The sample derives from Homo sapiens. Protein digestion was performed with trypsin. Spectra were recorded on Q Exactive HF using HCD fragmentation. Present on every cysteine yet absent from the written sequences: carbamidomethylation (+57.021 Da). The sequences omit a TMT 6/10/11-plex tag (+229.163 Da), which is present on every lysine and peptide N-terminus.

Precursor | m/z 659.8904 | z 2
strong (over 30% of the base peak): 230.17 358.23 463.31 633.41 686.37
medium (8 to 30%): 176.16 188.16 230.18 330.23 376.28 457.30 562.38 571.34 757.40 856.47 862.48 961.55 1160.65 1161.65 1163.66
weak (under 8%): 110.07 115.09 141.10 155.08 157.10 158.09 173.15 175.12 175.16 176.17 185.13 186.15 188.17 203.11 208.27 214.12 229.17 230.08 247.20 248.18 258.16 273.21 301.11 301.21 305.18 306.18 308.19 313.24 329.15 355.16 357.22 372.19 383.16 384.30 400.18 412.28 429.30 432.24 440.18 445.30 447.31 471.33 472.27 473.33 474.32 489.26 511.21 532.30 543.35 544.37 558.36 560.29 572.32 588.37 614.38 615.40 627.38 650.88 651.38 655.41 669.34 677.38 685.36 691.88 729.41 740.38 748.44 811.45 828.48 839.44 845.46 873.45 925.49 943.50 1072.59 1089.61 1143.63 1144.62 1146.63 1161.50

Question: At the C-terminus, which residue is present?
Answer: Residue: lysine (K).

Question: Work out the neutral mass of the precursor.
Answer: 1317.766 Da, from (m/z − 1.00728) × 2.

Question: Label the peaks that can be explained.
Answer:
  376.28 y1 +K
  463.31 y2 +S
  562.38 y3 +V
  633.41 y4 +A
  748.44 y5 +D
  862.48 y6 +N
  961.55 y7 +V
  358.23 b1 +Q
  457.30 b2 +V
  571.34 b3 +N
  686.37 b4 +D
  757.40 b5 +A
  856.47 b6 +V
  943.50 b7 +S
  445.30 y2-H2O
  544.37 y3-H2O
  615.40 y4-H2O
  845.46 y6-NH3
  472.27 y7-H2O++
  669.34 b4-NH3
  740.38 b5-NH3
  839.44 b6-NH3
  925.49 b7-H2O
  330.23 a1
  429.30 a2
  543.35 a3
  729.41 a5
  828.48 a6
  650.88 precursor-H2O++
  651.38 precursor-NH3++
  214.12 int VN
  230.08 int ND
  301.11 int NDA
  329.15 int VND
  400.18 int VNDA
  230.17 tag ion

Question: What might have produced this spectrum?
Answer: QVNDAVSK, 0.99